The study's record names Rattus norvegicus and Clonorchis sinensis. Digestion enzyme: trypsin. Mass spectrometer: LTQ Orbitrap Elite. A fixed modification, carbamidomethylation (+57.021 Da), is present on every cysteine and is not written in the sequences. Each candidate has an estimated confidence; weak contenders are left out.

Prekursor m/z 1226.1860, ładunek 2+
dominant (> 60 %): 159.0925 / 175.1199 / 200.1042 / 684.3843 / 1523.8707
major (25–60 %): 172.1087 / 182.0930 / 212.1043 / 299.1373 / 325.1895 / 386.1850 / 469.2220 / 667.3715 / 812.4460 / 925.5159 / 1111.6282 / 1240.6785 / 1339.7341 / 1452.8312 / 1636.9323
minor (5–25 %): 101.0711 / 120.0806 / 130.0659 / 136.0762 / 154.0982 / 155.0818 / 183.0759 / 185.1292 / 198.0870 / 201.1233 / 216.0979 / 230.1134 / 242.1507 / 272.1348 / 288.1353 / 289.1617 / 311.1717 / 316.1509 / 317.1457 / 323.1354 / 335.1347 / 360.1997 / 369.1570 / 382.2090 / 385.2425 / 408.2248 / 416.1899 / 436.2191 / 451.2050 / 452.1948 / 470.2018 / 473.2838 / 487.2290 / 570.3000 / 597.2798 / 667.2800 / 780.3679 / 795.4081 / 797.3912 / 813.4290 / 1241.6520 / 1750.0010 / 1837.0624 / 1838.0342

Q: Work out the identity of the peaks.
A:
175.1199,y1
289.1617,y2
360.1997,y3
473.2838,y4
684.3843,y6
812.4460,y7
925.5159,y8
1111.6282,y10
1240.6785,y11
1339.7341,y12
1452.8312,y13
1523.8707,y14
1636.9323,y15
1750.0010,y16
1837.0624,y17
200.1042,b2
386.1850,b3
487.2290,b4
272.1348,y2-17
570.3000,y5-17
795.4081,y7-17
182.0930,b2-18
183.0759,b2-17
369.1570,b3-17
469.2220,b4-18
470.2018,b4-17
597.2798,b5-18
797.3912,b7-18
101.0711,a1
172.1087,a2
185.1292,internal IA
198.0870,internal QS-18
201.1233,internal SL
212.1043,internal PN
216.0979,internal QS
230.1134,internal TQ
242.1507,internal IQ
288.1353,internal WT
299.1373,internal TQS-18
316.1509,internal VES
317.1457,internal TQS
325.1895,internal PNI
159.0925,immonium W

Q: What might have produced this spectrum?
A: QAWTQSLIALVESVIQPNIANR
Confidence in the match: 99%

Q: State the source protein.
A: Endophilin-B1 (CLF_110126, G7YT72, Clonorchis sinensis), residues 3 to 24.

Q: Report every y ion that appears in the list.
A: y1, y2, y3, y4, y6, y7, y8, y10, y11, y12, y13, y14, y15, y16 and y17.

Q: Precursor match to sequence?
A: Error in ppm: +11.9 (calculated m/z 1226.1714).

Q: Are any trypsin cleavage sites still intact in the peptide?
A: No, none.